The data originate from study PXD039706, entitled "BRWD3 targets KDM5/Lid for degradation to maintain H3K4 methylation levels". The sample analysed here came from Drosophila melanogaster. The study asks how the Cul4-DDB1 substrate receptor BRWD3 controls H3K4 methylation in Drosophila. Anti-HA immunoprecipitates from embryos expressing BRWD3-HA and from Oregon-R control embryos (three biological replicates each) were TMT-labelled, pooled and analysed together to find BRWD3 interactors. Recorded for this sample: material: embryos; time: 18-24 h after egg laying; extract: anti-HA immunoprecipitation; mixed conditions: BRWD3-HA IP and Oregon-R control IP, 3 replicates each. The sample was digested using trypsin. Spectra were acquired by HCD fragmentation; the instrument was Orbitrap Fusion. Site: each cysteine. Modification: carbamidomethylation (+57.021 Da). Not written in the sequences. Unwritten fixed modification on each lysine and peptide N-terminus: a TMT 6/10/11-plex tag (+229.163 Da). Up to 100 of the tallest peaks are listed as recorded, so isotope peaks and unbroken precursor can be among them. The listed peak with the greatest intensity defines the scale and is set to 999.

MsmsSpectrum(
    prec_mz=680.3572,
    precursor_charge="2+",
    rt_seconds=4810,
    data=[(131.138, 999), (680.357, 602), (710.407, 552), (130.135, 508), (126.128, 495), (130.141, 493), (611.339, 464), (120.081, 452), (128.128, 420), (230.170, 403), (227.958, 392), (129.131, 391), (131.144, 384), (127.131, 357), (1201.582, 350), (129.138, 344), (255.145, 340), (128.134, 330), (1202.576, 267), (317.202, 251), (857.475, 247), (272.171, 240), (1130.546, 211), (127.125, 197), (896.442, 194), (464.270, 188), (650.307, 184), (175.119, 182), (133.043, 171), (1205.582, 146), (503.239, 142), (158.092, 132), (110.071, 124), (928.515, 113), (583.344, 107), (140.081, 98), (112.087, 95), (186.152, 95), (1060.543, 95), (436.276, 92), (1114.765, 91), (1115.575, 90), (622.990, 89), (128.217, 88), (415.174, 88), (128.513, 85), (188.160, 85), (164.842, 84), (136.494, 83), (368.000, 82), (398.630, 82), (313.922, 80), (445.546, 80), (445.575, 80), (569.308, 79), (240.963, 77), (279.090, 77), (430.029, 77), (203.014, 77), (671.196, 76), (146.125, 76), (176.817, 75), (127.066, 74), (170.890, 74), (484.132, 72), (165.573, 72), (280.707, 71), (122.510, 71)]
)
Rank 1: SFFVFACPR (99%)
Modifications: only the fixed ones
Theoretical neutral mass: 1358.7008 Da
Share of listed intensity explained: 72%
Bonds covered: 8 of 8
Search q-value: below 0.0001
From protein: Eukaryotic translation initiation factor 3 subunit L (eIF3l, Q9VTU4)
Taxon: Drosophila melanogaster
Observed mass: 1358.700 Da
Assigned peaks: {"131.14": "reporter ion", "680.36": "prec++", "710.41": "b4", "130.14": "reporter ion", "126.13": "reporter ion", "130.14": "reporter ion", "611.34": "b3", "120.08": "Imm-F", "128.13": "reporter ion", "230.17": "intact tag", "129.13": "reporter ion", "131.14": "reporter ion", "127.13": "reporter ion", "129.14": "reporter ion", "255.15": "y2-NH3", "128.13": "reporter ion", "317.20": "b1", "857.48": "b5", "272.17": "y2", "127.13": "reporter ion", "896.44": "y7", "464.27": "b2", "650.31": "y5", "175.12": "y1", "133.04": "Imm-C(cam)", "503.24": "y4", "158.09": "y1-NH3", "928.52": "b6", "583.34": "a3", "112.09": "Imm-R-NH3", "436.28": "a2", "415.17": "y3-NH3"}